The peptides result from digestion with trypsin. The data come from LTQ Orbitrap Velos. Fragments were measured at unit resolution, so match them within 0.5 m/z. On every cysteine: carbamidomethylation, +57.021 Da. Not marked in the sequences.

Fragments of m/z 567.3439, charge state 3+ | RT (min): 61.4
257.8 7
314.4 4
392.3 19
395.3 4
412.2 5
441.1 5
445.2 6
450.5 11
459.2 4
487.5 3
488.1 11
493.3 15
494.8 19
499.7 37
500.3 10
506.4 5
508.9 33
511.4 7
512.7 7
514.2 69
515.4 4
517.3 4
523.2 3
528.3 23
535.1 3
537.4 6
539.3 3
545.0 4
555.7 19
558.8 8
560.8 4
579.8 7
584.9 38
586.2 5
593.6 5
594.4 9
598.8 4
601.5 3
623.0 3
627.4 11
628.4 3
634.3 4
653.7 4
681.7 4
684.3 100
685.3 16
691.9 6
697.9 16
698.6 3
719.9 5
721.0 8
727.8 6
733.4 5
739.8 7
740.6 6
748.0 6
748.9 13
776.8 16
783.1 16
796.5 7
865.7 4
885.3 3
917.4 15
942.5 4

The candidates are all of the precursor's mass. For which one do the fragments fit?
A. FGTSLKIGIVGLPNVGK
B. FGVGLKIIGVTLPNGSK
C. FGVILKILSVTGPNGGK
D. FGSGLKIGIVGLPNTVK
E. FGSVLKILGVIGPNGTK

Choose A, FGTSLKIGIVGLPNVGK. b and y ion matches: 17 for A, 5 for B, 4 for C, 7 for D and 5 for E.

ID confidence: confident, 99%
Ion assignments:
| m/z | ion |
|---|---|
| 684.3 | y7 |
| 514.2 | y5 |
| 584.9 | b12-H2O++ |
| 499.7 | b10-H2O++ or y15+++ |
| 508.9 | b10++ |
| 528.3 | b11-H2O++ |
| 392.3 | y8++ |
| 685.3 | y7 M+1 |
| 776.8 | y16++ |
| 697.9 | y14++ |
| 917.4 | b9 |
| 748.9 | b15++ or y15++ |
| 627.4 | y6 |
| 488.1 | b5-H2O |
| 537.4 | b11++ |
| 634.3 | b6 |
| 459.2 | b9++ |
| 515.4 | y5 M+1 |
| 628.4 | y6 M+1 |